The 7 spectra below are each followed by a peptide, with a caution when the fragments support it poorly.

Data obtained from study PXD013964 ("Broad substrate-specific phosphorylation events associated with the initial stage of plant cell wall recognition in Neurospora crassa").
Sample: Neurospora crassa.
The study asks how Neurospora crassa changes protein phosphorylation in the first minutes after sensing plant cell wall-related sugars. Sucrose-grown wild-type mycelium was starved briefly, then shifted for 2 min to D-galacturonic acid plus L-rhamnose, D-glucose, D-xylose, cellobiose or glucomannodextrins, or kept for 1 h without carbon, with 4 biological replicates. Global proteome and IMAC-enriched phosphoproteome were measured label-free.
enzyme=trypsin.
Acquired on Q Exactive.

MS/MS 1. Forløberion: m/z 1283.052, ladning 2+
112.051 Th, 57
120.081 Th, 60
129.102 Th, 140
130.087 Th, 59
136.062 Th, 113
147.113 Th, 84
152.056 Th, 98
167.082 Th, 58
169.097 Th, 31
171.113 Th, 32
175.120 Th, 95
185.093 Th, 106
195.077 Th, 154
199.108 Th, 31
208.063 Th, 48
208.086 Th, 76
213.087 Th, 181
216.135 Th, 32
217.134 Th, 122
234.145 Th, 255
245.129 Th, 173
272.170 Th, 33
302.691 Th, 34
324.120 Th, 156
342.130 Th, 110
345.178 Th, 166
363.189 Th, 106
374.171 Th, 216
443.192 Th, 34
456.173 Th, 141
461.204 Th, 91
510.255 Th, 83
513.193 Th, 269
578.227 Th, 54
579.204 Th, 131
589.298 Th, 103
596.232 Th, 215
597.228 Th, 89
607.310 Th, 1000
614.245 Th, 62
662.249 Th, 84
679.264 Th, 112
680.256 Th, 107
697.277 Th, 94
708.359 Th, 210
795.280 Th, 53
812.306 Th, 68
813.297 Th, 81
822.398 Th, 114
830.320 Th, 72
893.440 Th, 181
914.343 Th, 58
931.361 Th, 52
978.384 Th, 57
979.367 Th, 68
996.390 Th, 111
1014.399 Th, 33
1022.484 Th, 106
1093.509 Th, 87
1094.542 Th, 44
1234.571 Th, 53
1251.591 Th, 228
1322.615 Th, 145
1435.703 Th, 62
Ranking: {"(+42.01)-ST(+79.97)ENGTTDTTLAGTAEANTPFESK": "70%", "(+42.01)-S(+79.97)TENGTTDTTLAGTAEANTPFESK": "25%"}
Same sequence; the site is what is uncertain.
What each peak is, taking the likeliest candidate: 147.11: y1; 234.15: y2; 363.19: y3; 510.26: y4; 607.31: y5; 708.36: y6; 822.40: y7; 893.44: y8; 1022.48: y9; 1093.51: y10; 1251.59: y12; 1322.62: y13; 1435.70: y14; 129.10: y1-H2O; 130.09: y1-NH3; 216.14: y2-H2O; 345.18: y3-H2O; 589.30: y5-H2O; 1234.57: y12-NH3; 213.09: b2-H3PO4; 342.13: b3-H3PO4; 456.17: b4-H3PO4; 513.19: b5-H3PO4; 614.25: b6-H3PO4; 830.32: b8-H3PO4; 931.36: b9-H3PO4; 171.11: internal TP-CO; 199.11: internal TP; 217.13: internal PF-CO; 245.13: internal PF; 374.17: internal PFE; 461.20: internal PFES; 120.08: imm(F)

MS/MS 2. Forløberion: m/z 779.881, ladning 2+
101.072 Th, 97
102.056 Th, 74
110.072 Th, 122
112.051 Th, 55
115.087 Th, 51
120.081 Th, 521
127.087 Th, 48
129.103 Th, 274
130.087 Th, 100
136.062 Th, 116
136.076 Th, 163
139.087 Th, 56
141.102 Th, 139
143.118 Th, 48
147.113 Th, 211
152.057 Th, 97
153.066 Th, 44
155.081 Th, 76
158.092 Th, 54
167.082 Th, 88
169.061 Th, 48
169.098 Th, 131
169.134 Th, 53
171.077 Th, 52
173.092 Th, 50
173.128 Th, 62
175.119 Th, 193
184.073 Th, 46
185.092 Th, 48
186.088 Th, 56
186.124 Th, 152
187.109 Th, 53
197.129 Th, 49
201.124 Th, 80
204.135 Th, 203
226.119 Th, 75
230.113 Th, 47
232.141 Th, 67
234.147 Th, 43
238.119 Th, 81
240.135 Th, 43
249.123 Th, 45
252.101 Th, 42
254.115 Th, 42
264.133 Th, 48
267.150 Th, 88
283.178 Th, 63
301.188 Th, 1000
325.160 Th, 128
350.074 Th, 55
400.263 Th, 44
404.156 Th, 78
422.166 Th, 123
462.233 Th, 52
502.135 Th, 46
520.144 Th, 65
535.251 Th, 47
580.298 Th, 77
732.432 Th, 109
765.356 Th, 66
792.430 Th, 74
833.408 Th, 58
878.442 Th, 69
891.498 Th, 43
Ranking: {"QGTST(+79.97)LVGTFSVPGK": "40%", "QGT(+79.97)STLVGTFSVPGK": "35%", "QGTS(+79.97)TLVGTFSVPGK": "20%"}
Same sequence; the site is what is uncertain.
What each peak is, taking the likeliest candidate: 147.11: y1; 204.14: y2; 301.19: y3; 792.43: y8; 891.50: y9; 186.09: b2; 129.10: y1-H2O; 130.09: y1-NH3; 186.12: y2-H2O; 187.11: y2-NH3; 283.18: y3-H2O; 169.06: b2-NH3; 101.07: a1; 158.09: a2; 120.08: imm(F)

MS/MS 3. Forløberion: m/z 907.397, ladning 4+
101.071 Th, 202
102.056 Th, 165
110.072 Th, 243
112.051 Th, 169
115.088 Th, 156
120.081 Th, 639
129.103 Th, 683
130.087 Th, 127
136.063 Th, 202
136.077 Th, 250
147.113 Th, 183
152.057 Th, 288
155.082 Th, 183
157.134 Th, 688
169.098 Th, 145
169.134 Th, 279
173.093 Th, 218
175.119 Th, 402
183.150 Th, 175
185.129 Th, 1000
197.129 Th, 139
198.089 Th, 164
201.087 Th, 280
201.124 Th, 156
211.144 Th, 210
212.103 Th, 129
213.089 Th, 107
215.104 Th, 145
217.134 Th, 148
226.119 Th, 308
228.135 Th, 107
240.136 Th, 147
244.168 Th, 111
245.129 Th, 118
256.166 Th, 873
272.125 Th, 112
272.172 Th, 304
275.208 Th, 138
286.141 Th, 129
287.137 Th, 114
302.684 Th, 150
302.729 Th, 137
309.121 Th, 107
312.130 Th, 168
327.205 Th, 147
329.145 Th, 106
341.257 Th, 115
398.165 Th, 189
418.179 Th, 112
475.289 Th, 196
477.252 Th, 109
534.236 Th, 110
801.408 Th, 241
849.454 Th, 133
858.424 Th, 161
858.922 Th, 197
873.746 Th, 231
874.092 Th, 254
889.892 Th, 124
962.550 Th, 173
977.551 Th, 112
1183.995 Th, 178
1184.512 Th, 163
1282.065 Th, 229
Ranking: {"ALALAEAES(+79.97)QPVTESEAAHDEHEDSGAPNDAEKK": "85%"}
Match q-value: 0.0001
Stretches of unproven order: A1-L2, L4-Q10, P11-A18, H19-A27, P28-D30, A31-E32
What each peak is: 147.11: y1; 275.21: y2; 475.29: y4; 801.41: y7; 889.89: y16++; 1282.07: y24++; 185.13: b2; 256.17: b3; 129.10: y1-H2O; 130.09: y1-NH3; 157.13: a2; 226.12: internal GAP; 272.13: internal AEA; 398.17: internal APND; 101.07: imm(Q); 102.06: imm(E); 110.07: imm(H)

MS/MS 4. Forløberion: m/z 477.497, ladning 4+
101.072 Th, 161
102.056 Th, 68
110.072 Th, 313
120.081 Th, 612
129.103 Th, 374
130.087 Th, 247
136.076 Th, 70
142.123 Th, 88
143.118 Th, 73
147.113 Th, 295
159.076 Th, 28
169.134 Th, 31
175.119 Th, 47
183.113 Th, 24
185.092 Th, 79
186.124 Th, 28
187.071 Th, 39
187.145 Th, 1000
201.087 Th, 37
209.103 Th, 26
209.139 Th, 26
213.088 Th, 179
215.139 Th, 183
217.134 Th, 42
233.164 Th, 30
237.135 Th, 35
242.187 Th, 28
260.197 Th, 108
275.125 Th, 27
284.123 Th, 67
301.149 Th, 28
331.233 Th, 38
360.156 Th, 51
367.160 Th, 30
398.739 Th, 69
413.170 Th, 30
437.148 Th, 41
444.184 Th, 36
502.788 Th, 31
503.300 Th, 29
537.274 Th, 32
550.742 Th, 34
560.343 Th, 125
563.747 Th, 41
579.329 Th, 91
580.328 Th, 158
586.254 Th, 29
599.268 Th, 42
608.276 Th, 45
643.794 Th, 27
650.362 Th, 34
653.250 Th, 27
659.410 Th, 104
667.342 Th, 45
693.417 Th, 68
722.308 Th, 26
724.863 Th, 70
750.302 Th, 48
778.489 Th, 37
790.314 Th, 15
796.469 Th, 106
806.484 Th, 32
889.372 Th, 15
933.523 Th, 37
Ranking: {"TIFPDAEEAHHVGTAALK": "99%"}
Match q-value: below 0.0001
Stretches of unproven order: T1-I2, F3-P4, A6-E8, G13-A15
What each peak is: 147.11: y1; 260.20: y2; 331.23: y3; 560.34: y6; 659.41: y7; 796.47: y8; 398.74: y8++; 933.52: y9; 502.79: y10++; 667.34: y13++; 724.86: y14++; 215.14: b2; 129.10: y1-H2O; 130.09: y1-NH3; 242.19: y2-H2O; 187.15: a2; 159.08: internal GT; 185.09: internal PD-CO; 187.07: internal DA; 201.09: internal AE; 209.10: internal AH; 209.14: internal HV-CO; 213.09: internal PD; 237.14: internal HV; 275.13: internal HH; 284.12: internal PDA; 301.15: internal GTAA; 360.16: internal FPD; 413.17: internal PDAE; 102.06: imm(E); 110.07: imm(H); 120.08: imm(F)

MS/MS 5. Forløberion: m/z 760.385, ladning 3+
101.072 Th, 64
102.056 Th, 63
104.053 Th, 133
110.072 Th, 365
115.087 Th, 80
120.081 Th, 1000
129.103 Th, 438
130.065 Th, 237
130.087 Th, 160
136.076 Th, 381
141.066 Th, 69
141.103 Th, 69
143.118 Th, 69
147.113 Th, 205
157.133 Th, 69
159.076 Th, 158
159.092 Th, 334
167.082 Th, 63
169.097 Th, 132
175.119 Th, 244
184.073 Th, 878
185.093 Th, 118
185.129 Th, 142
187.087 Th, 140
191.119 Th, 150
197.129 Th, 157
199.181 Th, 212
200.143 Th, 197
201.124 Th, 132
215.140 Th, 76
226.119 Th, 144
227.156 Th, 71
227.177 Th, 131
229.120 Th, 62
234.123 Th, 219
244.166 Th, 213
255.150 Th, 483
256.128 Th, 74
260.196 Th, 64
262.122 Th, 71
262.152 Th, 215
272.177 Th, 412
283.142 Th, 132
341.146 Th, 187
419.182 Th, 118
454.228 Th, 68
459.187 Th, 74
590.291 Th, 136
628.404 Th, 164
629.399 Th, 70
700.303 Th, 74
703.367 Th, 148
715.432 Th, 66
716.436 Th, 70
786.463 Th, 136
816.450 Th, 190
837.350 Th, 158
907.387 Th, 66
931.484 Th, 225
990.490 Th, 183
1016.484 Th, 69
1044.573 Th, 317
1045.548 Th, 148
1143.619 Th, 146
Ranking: {"WLPQDLMDHVLDLIQAESR": "99%"}
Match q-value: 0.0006
Stretches of unproven order: W1-L2, P3-H9, Q15-E17
What each peak is: 175.12: y1; 262.15: y2; 590.29: y5; 703.37: y6; 816.45: y7; 931.48: y8; 1044.57: y9; 1143.62: y10; 990.49: y17++; 272.18: a2; 341.15: internal PQD; 454.23: internal LPQD; 101.07: imm(Q); 102.06: imm(E); 104.05: imm(M); 110.07: imm(H); 159.09: imm(W)

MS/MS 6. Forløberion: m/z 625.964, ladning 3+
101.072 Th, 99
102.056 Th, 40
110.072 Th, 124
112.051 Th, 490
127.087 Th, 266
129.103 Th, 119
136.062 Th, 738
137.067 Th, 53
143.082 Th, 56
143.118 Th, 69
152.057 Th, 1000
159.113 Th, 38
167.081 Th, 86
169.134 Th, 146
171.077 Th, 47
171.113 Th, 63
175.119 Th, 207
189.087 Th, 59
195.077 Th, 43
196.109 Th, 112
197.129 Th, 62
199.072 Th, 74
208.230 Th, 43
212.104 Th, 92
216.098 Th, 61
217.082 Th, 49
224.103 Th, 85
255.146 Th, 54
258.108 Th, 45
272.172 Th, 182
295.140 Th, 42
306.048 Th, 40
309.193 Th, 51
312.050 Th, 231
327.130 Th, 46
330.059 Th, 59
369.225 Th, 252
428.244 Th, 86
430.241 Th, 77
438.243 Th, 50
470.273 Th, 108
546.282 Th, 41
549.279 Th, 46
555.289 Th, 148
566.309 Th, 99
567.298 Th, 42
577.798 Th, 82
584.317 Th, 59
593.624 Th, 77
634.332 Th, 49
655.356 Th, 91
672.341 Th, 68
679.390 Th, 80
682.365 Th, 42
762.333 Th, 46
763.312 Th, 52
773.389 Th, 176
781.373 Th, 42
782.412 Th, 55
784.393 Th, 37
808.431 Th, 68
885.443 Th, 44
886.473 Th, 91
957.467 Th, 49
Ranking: {"QRSAS(+79.97)VAPNTEANPTPR": "70%", "QRS(+79.97)ASVAPNTEANPTPR": "30%"}
Same sequence; the site is what is uncertain.
What each peak is, taking the likeliest candidate: 175.12: y1; 272.17: y2; 470.27: y4; 584.32: y5; 655.36: y6; 784.39: y7; 885.44: y8; 255.15: y2-NH3; 566.31: y5-H2O; 682.37: b7-H3PO4; 762.33: b7-H2O; 763.31: b7-NH3; 101.07: a1; 102.06: imm(E)

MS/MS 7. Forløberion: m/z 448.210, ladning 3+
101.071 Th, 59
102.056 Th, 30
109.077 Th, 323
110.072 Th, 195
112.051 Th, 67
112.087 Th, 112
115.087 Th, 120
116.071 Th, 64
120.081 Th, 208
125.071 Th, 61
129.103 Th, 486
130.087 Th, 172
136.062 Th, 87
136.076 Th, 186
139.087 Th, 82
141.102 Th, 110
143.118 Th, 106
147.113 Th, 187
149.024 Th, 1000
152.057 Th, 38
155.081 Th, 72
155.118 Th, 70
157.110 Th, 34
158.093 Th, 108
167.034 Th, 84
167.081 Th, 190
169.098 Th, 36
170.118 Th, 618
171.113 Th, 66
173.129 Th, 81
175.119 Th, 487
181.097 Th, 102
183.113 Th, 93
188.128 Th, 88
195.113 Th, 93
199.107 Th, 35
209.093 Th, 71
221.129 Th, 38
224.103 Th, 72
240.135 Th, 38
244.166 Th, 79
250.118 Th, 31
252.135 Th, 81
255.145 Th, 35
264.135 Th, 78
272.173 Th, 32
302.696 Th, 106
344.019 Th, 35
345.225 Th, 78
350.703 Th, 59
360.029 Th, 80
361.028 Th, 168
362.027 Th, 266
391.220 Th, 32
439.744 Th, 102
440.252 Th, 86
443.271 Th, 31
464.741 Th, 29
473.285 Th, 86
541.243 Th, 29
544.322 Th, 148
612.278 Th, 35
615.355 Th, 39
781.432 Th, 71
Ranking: {"TS(+79.97)PYQAAAQAVR": "65%", "TSPY(+79.97)QAAAQAVR": "20%", "T(+79.97)SPYQAAAQAVR": "5%"}
Same sequence; the site is what is uncertain.
What each peak is, taking the likeliest candidate: 175.12: y1; 345.23: y3; 473.29: y4; 544.32: y5; 615.36: y6; 157.11: y1-H2O; 158.09: y1-NH3; 612.28: y11-H2O++; 101.07: imm(Q); 112.09: imm(R-NH3); 136.08: imm(Y)